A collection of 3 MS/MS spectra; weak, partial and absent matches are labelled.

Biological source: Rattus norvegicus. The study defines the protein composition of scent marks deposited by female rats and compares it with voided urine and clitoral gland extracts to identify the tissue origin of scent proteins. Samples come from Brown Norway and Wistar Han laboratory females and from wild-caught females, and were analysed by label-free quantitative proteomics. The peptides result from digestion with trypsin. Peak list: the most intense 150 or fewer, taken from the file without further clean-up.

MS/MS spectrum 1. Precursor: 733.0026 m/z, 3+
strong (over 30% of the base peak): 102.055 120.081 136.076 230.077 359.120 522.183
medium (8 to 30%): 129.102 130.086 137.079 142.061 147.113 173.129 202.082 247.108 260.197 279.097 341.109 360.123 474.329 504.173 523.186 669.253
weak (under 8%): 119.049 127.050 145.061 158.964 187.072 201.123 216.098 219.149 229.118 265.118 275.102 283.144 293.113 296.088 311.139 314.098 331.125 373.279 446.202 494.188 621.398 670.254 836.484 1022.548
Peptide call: (cam)-DGEYFVEYDGENTFTILK
Estimated confidence: 0.70
Annotation: 102.055: Imm-E, 120.081: Imm-F, 129.102: y1-18, 130.086: y1-17, 136.076: Imm-Y, 137.079: Imm-Y 13C, 145.061: a1, 147.113: y1, 187.072: internal GE, 201.123: internal VE-28, 202.082: a2, 216.098: internal NT, 229.118: internal VE, 230.077: b2, 260.197: y2, 265.118: internal EY-28, 275.102: internal EY-18, 279.097: internal YD, 283.144: internal YF-28, 293.113: internal EY, 311.139: internal YF, 331.125: a3, 341.109: b3-18, 359.120: b3, 360.123: b3 13C, 373.279: y3, 474.329: y4, 494.188: a4, 504.173: b4-18, 522.183: b4, 523.186: b4 13C, 621.398: y5, 669.253: b5, 670.254: b5 13C, 836.484: y7, 1022.548: y9

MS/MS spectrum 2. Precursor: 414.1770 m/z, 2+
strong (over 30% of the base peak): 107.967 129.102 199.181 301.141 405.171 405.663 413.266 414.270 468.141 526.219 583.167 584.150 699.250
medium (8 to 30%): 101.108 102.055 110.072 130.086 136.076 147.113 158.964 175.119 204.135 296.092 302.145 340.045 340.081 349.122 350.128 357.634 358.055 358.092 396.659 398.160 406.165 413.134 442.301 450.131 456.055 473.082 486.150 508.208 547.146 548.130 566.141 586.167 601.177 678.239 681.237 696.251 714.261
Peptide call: LLDEDGK and a calcium ion in place of two protons (+37.947 Da), position not fixed by the fragments
Estimated confidence: 0.90
Annotation: 101.108: Imm-K, 129.102: y1-18, 130.086: y1-17, 147.113: y1, 199.181: a2, 204.135: y2, 340.045: internal E(ca)DG, 349.122: y6-17^2+, 357.634: y6^2+, 405.171: p-18^2+, 405.663: p-17^2+, 406.165: p-17^2+ 13C, 468.141: y4-18, 486.150: y4, 583.167: y5-18, 584.150: y5-17, 601.177: y5, 681.237: b6, 696.251: y6-18, 714.261: y6

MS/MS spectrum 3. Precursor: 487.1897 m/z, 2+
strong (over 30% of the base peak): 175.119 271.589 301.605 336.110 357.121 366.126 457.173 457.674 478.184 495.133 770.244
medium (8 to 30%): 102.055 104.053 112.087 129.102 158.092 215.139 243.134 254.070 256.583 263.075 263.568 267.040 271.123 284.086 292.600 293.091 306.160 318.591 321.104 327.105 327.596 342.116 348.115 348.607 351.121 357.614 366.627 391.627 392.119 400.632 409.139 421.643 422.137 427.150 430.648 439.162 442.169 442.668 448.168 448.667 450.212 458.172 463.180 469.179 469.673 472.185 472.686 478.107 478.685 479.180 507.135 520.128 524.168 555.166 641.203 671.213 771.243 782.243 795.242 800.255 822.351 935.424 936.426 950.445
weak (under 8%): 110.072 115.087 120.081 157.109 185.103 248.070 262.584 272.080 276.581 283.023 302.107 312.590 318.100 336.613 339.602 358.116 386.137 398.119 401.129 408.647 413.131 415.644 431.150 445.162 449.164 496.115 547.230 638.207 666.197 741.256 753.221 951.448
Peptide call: IEENGSMR with a calcium ion in place of two protons (+37.947 Da) (unlocalised)
Estimated confidence: 0.90
Annotation: 102.055: Imm-E, 104.053: Imm-M, 112.087: Imm-R-17, 157.109: y1-18, 158.092: y1-17, 175.119: y1, 215.139: a2, 243.134: b2, 306.160: y2, 357.121: y6-18^2+, 357.614: y6-17^2+, 358.116: y6-17^2+ 13C, 366.126: y6^2+, 366.627: y6^2+ 13C, 421.643: y7-18^2+, 422.137: y7-17^2+, 430.648: y7^2+, 431.150: y7^2+ 13C, 450.212: y4, 478.184: p-18^2+, 478.685: p-18^2+ 13C, 507.135: b4-17, 524.168: b4, 547.230: y5-17